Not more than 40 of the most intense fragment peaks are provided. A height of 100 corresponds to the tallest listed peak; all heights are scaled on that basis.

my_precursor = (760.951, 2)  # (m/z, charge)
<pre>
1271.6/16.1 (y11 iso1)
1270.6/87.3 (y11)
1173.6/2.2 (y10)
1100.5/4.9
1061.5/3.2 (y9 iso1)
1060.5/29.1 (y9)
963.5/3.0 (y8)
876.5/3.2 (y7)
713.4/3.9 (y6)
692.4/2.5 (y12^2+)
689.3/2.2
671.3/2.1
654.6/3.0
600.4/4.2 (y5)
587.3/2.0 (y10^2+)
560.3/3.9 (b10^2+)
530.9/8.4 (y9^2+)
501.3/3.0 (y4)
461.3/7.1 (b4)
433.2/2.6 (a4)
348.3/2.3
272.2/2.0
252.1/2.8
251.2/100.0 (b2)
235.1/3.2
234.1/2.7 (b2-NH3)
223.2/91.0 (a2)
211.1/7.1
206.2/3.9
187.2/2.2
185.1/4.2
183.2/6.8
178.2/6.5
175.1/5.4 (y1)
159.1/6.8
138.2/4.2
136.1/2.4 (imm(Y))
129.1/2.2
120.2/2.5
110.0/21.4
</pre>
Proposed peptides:
#1 HLPLPSYLVVQVR | 99%
Chemical formula: C72H117N19O17
Matched intensity: 81%
Bond coverage: 11 of 12
Measured neutral mass: 1519.887 Da

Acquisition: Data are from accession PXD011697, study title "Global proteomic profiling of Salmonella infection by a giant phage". The biological source of the sample is Salmonella phage SPN3US. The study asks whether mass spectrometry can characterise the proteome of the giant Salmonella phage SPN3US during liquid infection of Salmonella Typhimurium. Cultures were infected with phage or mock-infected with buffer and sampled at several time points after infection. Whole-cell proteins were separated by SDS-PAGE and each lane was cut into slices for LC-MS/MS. Sample conditions: material: cells; medium: M9CA medium with glucose. Digestion protease: trypsin. Instrument: Orbitrap Fusion Lumos. The fragment scans are low resolution (about ±0.5 m/z).